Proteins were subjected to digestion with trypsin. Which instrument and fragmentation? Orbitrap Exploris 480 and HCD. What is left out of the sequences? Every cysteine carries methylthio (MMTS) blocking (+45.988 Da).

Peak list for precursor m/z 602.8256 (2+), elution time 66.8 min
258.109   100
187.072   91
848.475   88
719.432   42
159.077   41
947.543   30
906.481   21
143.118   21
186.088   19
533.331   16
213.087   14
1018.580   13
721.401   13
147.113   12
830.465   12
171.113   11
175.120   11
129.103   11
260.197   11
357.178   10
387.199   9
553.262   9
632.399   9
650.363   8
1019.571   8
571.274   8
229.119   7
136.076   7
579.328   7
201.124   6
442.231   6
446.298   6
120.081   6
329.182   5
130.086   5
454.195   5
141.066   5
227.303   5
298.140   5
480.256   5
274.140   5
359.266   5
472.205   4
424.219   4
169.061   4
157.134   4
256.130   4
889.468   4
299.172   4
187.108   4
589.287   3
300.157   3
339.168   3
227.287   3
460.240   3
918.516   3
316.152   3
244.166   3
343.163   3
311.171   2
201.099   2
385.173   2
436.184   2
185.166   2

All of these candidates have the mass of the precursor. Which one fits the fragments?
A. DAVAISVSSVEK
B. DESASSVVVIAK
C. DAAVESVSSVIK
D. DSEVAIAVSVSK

C
Matches among the b and y ions: 5 for A, 1 for B, 13 for C and 1 for D.

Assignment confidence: 0.99
Peak identities: 129.103 (y1-H2O) | 130.086 (y1-NH3) | 143.118 (int AV-CO) | 147.113 (y1) | 159.077 (a2) | 169.061 (b2-H2O) | 171.113 (int AV) | 187.072 (b2) | 187.108 (int SV) | 201.124 (int VE-CO) | 229.119 (int VE) | 256.130 (int SVS-H2O) | 258.109 (b3) | 260.197 (y2) | 274.140 (int SVS) | 298.140 (int VES-H2O) | 300.157 (int AVE) | 316.152 (int VES) | 329.182 (a4) | 339.168 (b4-H2O) | 357.178 (b4) | 359.266 (y3) | 446.298 (y4) | 533.331 (y5) | 632.399 (y6) | 719.432 (y7) | 830.465 (y8-H2O) | 848.475 (y8) | 947.543 (y9) | 1018.580 (y10)